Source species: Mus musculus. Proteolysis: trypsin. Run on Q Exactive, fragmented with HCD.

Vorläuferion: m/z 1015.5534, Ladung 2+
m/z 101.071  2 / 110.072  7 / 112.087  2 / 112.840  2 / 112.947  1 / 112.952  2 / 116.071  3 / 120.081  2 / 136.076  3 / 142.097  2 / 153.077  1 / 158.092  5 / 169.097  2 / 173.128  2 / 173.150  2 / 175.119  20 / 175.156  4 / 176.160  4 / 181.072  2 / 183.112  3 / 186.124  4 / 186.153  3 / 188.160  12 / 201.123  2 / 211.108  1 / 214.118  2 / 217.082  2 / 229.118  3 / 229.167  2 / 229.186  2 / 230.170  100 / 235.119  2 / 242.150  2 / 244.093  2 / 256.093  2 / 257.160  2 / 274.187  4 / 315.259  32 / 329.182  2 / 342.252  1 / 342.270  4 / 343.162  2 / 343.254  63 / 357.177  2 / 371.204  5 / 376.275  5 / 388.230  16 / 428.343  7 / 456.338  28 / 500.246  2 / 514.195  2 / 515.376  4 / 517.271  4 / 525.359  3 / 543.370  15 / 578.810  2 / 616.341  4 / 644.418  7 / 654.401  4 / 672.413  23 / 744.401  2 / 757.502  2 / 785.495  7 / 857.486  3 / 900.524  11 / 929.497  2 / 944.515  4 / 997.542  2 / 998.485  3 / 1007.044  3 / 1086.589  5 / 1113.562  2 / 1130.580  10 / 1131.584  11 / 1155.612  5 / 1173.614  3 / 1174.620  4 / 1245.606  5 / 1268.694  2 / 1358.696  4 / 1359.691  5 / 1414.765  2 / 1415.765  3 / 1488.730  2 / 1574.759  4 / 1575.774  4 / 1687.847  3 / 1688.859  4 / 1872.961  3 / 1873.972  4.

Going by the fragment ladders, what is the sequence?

The neutral mass of the precursor (m/z 1015.5534, 2+) is 2029.092 Da.

y series, C-terminal residue first, counted from water plus a proton (19.018):
y1 175.119: +156.101 = R
y2 274.187: +99.068 = V
y3 388.230: +114.043 = N
y4 517.271: +129.041 = E
y5 616.341: +99.070 = V
y6 744.401: +128.060 = Q
y7 857.486: +113.085 = L/I
y8 944.515: +87.029 = S
y ion 1130.580: +186.065 = perhaps W, or A + D, or E + G (order unknown)
y ion 1245.606: +115.026 = D
y ion 1358.696: +113.090 = L/I
y ion 1574.759: +216.063 = perhaps D + T, or E + S (order unknown)
y ion 1687.847: +113.088 = L/I
Remaining mass between the last y ion and MH+: 342.25 = L/I with the terminal +229.16

Starting from a proton (1.007), the b series reads from the N-terminus:
b1 343.254: +342.247 = L/I with the terminal +229.16
b2 456.338: +113.084 = L/I
b3 543.370: +87.032 = S
b4 672.413: +129.043 = E
b5 785.495: +113.082 = L/I
b6 900.524: +115.029 = D
b ion 1086.589: +186.065 = perhaps W, or A + D, or E + G (order unknown)
b ion 1173.614: +87.025 = S
b ion 1414.765: +241.151 = perhaps L/I + Q (order unknown)

Combined: [TMT6plex]-LLSELD<gap 186.065>SLQVENVR. These steps give only the mass of each gap. Read L as L or I.

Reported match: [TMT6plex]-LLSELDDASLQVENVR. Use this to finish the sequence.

186.065 Da is DA, whose residues add up to 186.064.
Its calculated mass is 2029.089 Da, and the precursor gives 2029.092.

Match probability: 0.99
Peak annotations:
ion	m/z
Imm-Q	101.071
Imm-R-NH3	112.087
y1-NH3	158.092
int LS-CO	173.128
y1	175.119
int LS-H2O	183.112
int NV-CO	186.124
int LS	201.123
int NV	214.118
int SE	217.082
int LD	229.118
cleaved tag	230.170
int LQ	242.150
int EN	244.093
y2-NH3	257.160
y2	274.187
a1	315.259
int SLQ	329.182
int VEN	343.162
b1	343.254
int QVE	357.177
y3-NH3	371.204
y3	388.230
a2	428.343
b2	456.338
y4-NH3	500.246
a3	515.376
y4	517.271
b3-H2O	525.359
b3	543.370
y5	616.341
a4	644.418
b4-H2O	654.401
b4	672.413
y6	744.401
a5	757.502
b5	785.495
y7	857.486
b6	900.524
y8	944.515
b7-H2O	997.542
p-NH3++	1007.044
b8	1086.589
y10-NH3	1113.562
y10	1130.580
y10 isotope	1131.584
b9-H2O	1155.612
b9	1173.614
b9 isotope	1174.620
y11	1245.606
b10-H2O	1268.694
y12	1358.696
y12 isotope	1359.691
b11	1414.765
b11 isotope	1415.765
y14	1574.759
y14 isotope	1575.774
y15	1687.847
y15 isotope	1688.859